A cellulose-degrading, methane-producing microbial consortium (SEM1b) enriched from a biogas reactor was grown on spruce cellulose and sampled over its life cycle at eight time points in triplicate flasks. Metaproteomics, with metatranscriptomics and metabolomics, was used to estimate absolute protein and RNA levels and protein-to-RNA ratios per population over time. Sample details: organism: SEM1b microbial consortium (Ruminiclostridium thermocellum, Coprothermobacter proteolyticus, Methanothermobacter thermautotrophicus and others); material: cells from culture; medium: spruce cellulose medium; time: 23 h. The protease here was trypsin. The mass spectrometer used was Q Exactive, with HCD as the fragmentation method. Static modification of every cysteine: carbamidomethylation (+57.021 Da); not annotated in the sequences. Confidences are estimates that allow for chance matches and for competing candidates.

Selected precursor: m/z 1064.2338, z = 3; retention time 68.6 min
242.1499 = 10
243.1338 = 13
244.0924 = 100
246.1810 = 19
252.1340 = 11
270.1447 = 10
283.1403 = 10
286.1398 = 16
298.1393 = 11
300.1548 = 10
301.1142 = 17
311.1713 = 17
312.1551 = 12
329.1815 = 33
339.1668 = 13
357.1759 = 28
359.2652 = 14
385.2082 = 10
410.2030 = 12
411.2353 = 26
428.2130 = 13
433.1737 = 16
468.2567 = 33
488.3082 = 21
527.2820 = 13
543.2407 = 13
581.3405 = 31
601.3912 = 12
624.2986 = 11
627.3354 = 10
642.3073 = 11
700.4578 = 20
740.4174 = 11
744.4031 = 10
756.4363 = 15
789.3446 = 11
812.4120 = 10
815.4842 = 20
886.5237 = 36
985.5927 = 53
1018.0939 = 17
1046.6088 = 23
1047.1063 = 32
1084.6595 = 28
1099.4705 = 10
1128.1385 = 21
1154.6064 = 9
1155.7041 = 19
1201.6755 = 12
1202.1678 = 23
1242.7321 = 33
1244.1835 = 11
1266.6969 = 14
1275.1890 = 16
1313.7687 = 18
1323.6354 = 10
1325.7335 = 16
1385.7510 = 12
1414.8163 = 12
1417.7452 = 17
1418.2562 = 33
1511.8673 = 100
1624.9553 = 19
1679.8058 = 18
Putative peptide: GDAIGEVM[Oxidation]FYGPGAGKLPTASAVVADVIEIVK
Confidence: 99%
Modified residues: oxidation on M8
Precursor mass error: +5.1 ppm
Bond coverage: 23 of 31
Protein: Homoserine dehydrogenase (Cthe_1376, A3DF79)
Location: 283-314
Species: Acetivibrio thermocellus
Labelled peaks:
| m/z | ion |
|---|---|
| 246.1810 | y2 |
| 359.2652 | y3 |
| 488.3082 | y4 |
| 601.3912 | y5 |
| 700.4578 | y6 |
| 815.4842 | y7 |
| 886.5237 | y8 |
| 985.5927 | y9 |
| 1084.6595 | y10 |
| 1155.7041 | y11 |
| 1242.7321 | y12 |
| 1313.7687 | y13 |
| 1414.8163 | y14 |
| 1511.8673 | y15 |
| 756.4363 | y15(2+) |
| 1624.9553 | y16 |
| 1018.0939 | y21(2+) |
| 1046.6088 | y22(2+) |
| 1128.1385 | y23(2+) |
| 1201.6755 | y24(2+) |
| 1275.1890 | y25(2+) |
| 1417.7452 | y28(2+) |
| 244.0924 | b3 |
| 357.1759 | b4 |
| 543.2407 | b6 |
| 642.3073 | b7 |
| 789.3446 | b8 |
| 1099.4705 | b10 |
| 1679.8058 | b17 |
| 1385.7510 | y28-64(2+) |
| 339.1668 | b4-18 |
| 624.2986 | b7-18 |
| 329.1815 | a4 |
| 242.1499 | internal AIG |
| 243.1338 | internal IE |
| 252.1340 | internal PTA-18 |
| 270.1447 | internal PTA |
| 283.1403 | internal GPGA |
| 286.1398 | internal GEV |
| 300.1548 | internal DAI |
| 385.2082 | internal VVAD |
| 411.2353 | internal PGAGK |
| 428.2130 | internal PTASA |
| 433.1737 | internal GEVM[Oxidation] |
| 527.2820 | internal PTASAV |
| 1047.1063 | y22(2+) M+1 |
| 1202.1678 | y24(2+) M+1 |
| 1418.2562 | y28(2+) M+1 |